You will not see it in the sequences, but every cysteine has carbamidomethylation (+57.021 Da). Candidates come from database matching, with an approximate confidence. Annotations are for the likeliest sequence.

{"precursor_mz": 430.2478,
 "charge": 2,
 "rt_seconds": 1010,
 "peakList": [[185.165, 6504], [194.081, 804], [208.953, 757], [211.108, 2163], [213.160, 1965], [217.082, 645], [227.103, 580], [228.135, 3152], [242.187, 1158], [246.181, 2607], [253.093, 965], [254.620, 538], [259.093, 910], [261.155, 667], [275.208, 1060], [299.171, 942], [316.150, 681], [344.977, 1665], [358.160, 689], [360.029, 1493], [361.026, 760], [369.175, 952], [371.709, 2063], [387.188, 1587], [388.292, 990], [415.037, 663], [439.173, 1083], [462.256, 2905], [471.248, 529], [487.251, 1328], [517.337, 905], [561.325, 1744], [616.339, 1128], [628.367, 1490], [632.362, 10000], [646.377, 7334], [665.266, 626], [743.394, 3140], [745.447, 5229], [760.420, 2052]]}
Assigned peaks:
* 246.181 = y2
* 462.256 = y4
* 561.325 = y5
* 632.362 = y6
* 760.420 = y7
* 228.135 = b2
* 299.171 = b3
* 743.394 = y7-NH3
* 371.709 = y7-H2O^2+
* 211.108 = b2-NH3
* 217.082 = SE internal
* 316.150 = VSE internal
* 387.188 = AVSE internal
Best hit: VQAVSEVK (confidence 99%)
Molecular formula: C37H66N10O13 | Monoisotopic mass: 858.4811 Da | Explained intensity: 44% | Bonds covered: 5 of 7 | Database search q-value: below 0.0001 | Source protein: Thiol:disulfide interchange protein (dsbC, O67863) | Position in protein: 38-45 | Neutral mass: 858.481 Da
Further peaks fit a co-eluting peptide: IVEEKLK/2 at m/z 429.77, with b2 213.160, y3 388.292, b4 471.248, y4 517.337, y5 646.377, y6 745.447

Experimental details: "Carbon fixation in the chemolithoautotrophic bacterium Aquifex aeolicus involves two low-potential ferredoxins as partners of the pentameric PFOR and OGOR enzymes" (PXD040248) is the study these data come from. Sample: Aquifex aeolicus. Experimental condition: strain: VF5; material: cells; medium: SME mineral medium with thiosulfate under H2/CO2; time: late exponential phase; extract: total protein extract (5% SDS), S-Trap digestion. Peptides were generated by digestion with trypsin. Peptides were fragmented with HCD and the spectra were recorded on Q Exactive.